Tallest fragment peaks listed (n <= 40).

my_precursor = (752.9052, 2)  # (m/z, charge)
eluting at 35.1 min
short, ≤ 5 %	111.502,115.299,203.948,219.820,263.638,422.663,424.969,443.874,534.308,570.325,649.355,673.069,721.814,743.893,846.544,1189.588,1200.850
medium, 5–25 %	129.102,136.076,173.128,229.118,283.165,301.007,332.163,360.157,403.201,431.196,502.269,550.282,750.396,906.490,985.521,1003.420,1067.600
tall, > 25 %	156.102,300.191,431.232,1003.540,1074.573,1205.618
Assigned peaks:
y5 550.282
y6 649.355
y7 750.396
y9 906.490
y10 1003.540
y11 1074.573
y12 1205.618
b2 300.191
b3 431.232
b4 502.269
y1-H2O 129.102
y10-H2O 985.521
b2-NH3 283.165
p-H2O++ 743.893
int(K[+72.0211]M) 332.163
int(K[+72.0211]MA) 403.201
What it could be: {"VK[+72.0211]MAPGVTVTNSTK": "probable, 90%"}
Mods: lactylation on K2
Chemical formula: C64H113N17O22S
Calculated monoisotopic mass: 1503.7967 Da
Error: -0.6 ppm
Cleavages seen: 7 of 13
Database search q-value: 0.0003

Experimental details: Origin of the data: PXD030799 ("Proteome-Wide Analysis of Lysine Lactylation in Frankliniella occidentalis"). The sample was prepared from Frankliniella sp. BIOUG14947-G11. Sample details: material: whole insect; extract: anti-lactyllysine immunoaffinity enrichment. Proteins were subjected to digestion with trypsin. The peptide ions were fragmented by HCD; the mass spectrometer was Q Exactive HF.